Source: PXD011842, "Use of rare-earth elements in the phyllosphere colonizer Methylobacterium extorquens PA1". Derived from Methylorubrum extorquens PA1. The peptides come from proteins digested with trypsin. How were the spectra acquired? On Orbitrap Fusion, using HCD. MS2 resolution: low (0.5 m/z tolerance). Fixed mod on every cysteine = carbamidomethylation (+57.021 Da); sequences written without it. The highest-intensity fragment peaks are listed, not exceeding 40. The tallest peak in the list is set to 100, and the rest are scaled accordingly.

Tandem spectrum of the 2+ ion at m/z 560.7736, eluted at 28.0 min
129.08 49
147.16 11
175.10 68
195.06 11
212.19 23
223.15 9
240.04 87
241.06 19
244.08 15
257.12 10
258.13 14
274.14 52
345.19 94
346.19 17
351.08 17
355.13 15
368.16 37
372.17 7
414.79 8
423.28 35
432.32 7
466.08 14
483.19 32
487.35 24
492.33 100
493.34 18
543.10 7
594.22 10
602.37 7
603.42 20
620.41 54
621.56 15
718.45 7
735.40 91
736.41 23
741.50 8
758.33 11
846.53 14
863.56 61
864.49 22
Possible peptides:
#1 EQQDQFAVR (almost certain)
PTMs: none
Mass error: +1.6 ppm
Matched intensity: 75%
Backbone bonds with an ion: 7 of 8
Identified fragments: y1 (175.10); b2-H2O (240.04); y2-NH3 (257.12); b2 (258.13); y2 (274.14); y3 (345.19); b3-H2O or y6++ (368.16); y7++ (432.32); b4-H2O (483.19); y8-H2O++ (487.35); y4 (492.33); y4 M+1 (493.34); y5-H2O (602.37); y5-NH3 (603.42); y5 (620.41); y5 M+1 (621.56); y6-NH3 (718.45); y6 (735.40); y6 M+1 (736.41); b6-H2O (758.33); y7 (863.56); y7 M+1 (864.49)